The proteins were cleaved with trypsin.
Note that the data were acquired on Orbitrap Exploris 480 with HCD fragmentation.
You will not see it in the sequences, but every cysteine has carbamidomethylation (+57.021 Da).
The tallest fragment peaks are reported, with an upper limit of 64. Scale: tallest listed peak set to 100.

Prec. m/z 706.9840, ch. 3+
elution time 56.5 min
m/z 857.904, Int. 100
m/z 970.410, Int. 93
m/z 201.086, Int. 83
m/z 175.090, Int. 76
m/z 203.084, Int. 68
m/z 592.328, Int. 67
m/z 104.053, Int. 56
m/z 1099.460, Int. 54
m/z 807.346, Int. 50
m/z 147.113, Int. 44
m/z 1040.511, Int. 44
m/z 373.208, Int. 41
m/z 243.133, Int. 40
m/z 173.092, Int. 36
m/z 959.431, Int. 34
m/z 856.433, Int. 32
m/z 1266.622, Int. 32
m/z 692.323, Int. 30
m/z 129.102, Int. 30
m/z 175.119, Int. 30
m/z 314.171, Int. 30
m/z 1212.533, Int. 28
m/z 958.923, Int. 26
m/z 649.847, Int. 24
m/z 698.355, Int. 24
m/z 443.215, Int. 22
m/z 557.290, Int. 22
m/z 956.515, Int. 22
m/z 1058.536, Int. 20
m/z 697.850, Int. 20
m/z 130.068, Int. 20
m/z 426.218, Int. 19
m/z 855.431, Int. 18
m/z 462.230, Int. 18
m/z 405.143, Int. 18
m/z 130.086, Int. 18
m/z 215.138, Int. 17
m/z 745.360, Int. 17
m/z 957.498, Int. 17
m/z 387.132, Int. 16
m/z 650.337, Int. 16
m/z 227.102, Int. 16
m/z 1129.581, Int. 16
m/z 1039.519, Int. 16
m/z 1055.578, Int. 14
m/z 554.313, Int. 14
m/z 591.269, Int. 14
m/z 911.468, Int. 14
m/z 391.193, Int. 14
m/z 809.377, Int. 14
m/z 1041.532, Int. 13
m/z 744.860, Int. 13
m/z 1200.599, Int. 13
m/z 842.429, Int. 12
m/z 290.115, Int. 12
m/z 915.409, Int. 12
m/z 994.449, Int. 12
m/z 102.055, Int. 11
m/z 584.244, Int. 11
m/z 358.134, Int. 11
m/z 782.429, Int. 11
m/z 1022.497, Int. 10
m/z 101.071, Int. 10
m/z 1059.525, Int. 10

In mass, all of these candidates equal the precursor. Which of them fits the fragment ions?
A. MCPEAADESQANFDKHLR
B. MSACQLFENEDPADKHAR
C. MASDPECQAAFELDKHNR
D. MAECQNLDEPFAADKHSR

C, peptide MASDPECQAAFELDKHNR. Totals of matched b and y ions: 2 for A, 4 for B, 17 for C and 4 for D.

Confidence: 99%
Labelled peaks: 101.071: imm Q, 102.055: imm E, 104.053: imm M, 175.090: a2, 175.119: y1, 203.084: b2, 290.115: b3, 387.132: b4-H2O, 405.143: b4, 426.218: y3, 554.313: y4, 744.860: y12^2, 745.360: y12^2 13C, 782.429: y6, 809.377: y13^2, 857.904: y14^2, 911.468: y7, 915.409: y15^2, 958.923: y16^2, 959.431: y16^2 13C, 994.449: y17^2, 1040.511: y8-H2O, 1058.536: y8, 1129.581: y9, 1200.599: y10